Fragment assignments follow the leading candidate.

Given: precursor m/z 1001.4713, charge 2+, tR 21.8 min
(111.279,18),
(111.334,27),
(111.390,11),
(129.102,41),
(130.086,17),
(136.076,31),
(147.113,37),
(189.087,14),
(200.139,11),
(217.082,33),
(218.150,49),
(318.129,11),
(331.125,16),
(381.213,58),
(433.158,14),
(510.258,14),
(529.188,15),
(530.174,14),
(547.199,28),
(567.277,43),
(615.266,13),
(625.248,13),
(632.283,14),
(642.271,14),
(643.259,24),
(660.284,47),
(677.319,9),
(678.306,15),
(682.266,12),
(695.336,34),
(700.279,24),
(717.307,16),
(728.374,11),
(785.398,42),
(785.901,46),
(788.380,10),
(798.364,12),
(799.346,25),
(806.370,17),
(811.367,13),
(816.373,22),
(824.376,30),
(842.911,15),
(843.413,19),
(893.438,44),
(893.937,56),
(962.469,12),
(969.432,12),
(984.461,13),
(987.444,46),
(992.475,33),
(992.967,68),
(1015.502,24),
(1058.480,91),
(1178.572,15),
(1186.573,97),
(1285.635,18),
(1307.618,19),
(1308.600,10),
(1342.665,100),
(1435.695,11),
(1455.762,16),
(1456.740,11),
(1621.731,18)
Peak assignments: y1 +K 147.113, y2 +A 218.150, y3 +Y 381.213, y4 +E 510.258, y5 +G 567.277, y6 +Q 695.336, y7 +E 824.376, y8 +Y 987.444, y9 +A 1058.480, y10 +K 1186.573, y11 +V 1285.635, y12 +G 1342.665, y13 +L 1455.762, y13++ 728.374, y14++ +N 785.398, y15++ +D 842.911, y16++ +T 893.438, b2 +SE 217.082, b3 +T 318.129, b4 +D 433.158, b5 +N 547.199, b6 +L 660.284, b7 +G 717.307, b8 +V 816.373, b10 +KA 1015.502, b11 +Y 1178.572, b12 +E 1307.618, b15 +QGE 1621.731, b15++ 811.367, y1-H2O 129.102, y1-NH3 130.086, y2-H2O 200.139, y6-H2O 677.319, y6-NH3 678.306, y7-H2O 806.370, y8-H2O 969.432, b5-H2O 529.188, b5-NH3 530.174, b6-H2O 642.271, b6-NH3 643.259, b7-NH3 700.279, b8-H2O 798.364, b8-NH3 799.346, a2 189.087, a8 788.380, prec-H2O++ 992.475, prec-NH3++ 992.967, internal TDN 331.125, imm. Y 136.076, y14++ M+1 785.901, y15++ M+1 843.413, y16++ M+1 893.937
Best match: SETDNLGVKAYEQGEYAK
ID confidence: very strong, 99%
Mods: none | Molecular formula: C86H132N22O33 | Calculated mass: 2000.9327 Da | Share of listed intensity explained: 90% | Bonds covered: 16 of 17 | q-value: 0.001 | Protein match: TPR repeat-containing protein (Amuc_1776, B2UMN8) | Taxon: Akkermansia muciniphila

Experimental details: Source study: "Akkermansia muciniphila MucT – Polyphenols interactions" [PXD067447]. The material is from Akkermansia muciniphila ATCC BAA-835. Conditions of this sample: strain: MucT (ATCC BAA-835); material: cells; medium: basal medium; treatment: vehicle control; time: 12 h. Peptides were produced with trypsin as the protease. Acquisition: HCD on Orbitrap Exploris 480.